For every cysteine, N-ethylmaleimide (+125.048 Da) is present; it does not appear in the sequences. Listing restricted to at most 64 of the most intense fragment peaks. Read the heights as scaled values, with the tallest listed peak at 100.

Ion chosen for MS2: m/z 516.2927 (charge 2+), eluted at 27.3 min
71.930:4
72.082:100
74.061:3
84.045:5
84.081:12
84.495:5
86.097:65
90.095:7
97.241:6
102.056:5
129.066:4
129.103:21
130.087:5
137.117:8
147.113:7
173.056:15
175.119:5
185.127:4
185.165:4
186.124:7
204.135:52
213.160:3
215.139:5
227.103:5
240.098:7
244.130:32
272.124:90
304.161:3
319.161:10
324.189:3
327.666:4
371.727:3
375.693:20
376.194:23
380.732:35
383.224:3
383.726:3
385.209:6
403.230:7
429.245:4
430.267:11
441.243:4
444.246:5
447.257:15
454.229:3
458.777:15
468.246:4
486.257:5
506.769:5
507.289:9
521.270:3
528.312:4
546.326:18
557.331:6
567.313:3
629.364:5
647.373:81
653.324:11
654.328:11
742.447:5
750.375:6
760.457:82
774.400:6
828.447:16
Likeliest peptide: DGVITVKDGK
Confidence in the match: confident, 99%
Next best: none found
Mods: none
Calculated mass: 1030.5659 Da
Precursor mass error: +4.8 ppm
Cleavages seen: 9 of 9
Residues the ladder does not order: none
Fragment annotation:
m/z 72.08: immonium V
m/z 74.06: immonium T
m/z 84.08: immonium K-NH3
m/z 86.10: immonium L/I
m/z 129.10: y1-H2O+
m/z 130.09: y1-NH3+
m/z 147.11: y1+
m/z 173.06: b2+
m/z 185.17: int(VI-CO)
m/z 186.12: y2-H2O+
m/z 204.14: y2+
m/z 213.16: int(VI)
m/z 215.14: int(IT)
m/z 244.13: a3+
m/z 272.12: b3+
m/z 319.16: y3+
m/z 324.19: y6++
m/z 371.73: y7-H2O++
m/z 380.73: y7++
m/z 385.21: b4+
m/z 429.25: y4-H2O+
m/z 430.27: y8++
m/z 444.25: int(TVKD)
m/z 447.26: y4+
m/z 458.78: y9++
m/z 468.25: b5-H2O+
m/z 486.26: b5+
m/z 507.29: parent-H2O++
m/z 528.31: y5-H2O+
m/z 546.33: y5+
m/z 567.31: b6-H2O+
m/z 629.36: y6-H2O+
m/z 647.37: y6+
m/z 742.45: y7-H2O+
m/z 760.46: y7+
m/z 828.45: b8+

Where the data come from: The sample was sourced from Drosophila melanogaster. The protease used was trypsin. Fragmentation by HCD; spectra measured on Q Exactive Plus.